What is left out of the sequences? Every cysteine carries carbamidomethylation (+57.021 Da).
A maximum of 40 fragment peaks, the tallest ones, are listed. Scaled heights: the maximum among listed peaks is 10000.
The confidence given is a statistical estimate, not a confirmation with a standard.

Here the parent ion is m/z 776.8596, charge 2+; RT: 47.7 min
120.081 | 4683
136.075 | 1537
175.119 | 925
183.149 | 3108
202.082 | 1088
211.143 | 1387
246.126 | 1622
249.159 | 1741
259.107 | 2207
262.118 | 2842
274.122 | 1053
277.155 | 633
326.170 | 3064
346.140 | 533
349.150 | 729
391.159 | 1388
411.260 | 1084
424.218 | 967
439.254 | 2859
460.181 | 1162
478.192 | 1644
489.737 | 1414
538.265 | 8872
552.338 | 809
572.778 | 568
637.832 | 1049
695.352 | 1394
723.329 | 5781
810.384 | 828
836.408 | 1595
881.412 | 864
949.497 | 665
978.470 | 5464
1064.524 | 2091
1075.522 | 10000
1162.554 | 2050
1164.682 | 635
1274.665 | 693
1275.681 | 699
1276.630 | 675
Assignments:
y1	175.12
y5	695.35
y6	810.38
y7	881.41
y8	978.47
y8 2+	489.74
y9	1075.52
y9 2+	538.27
y10	1162.55
b3	391.16
b4	478.19
y10-H2O 2+	572.78
b2-H2O	259.11
b4-H2O	460.18
internal-NS	202.08
internal-FN	262.12
internal-FNS	349.15
imm F	120.08
Peptide matches:
#1 [Acetyl]-SFNSPPADEMFLR (99%)
PTMs: acetylation on the N-terminus
Elemental formula: C69H101N17O22S
Calculated monoisotopic mass: 1551.7028 Da
Error: +1.2 ppm
Explained intensity: 58%
Bonds covered: 7 of 12
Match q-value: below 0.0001
Protein: EF-hand domain-containing protein (NEZAVI_LOCUS8788, A0A9P0MNU4)
Position in protein: 2-14
Species: Nezara viridula
Observed mass: 1551.705 Da
Residues the ladder does not order: S1-N3, E9-L12
Probable second peptide in the scan: YLPIDIIPSDYGGK (2+, m/z 775.91): b2 277.16, y4 424.22, y7 723.33, y8 836.41, y9 949.50, y10 1064.52, y12 1274.67

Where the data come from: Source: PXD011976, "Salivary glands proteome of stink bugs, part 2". Organism: Nezara viridula. Digestion: trypsin. The experiment used Q Exactive Plus as its mass spectrometer.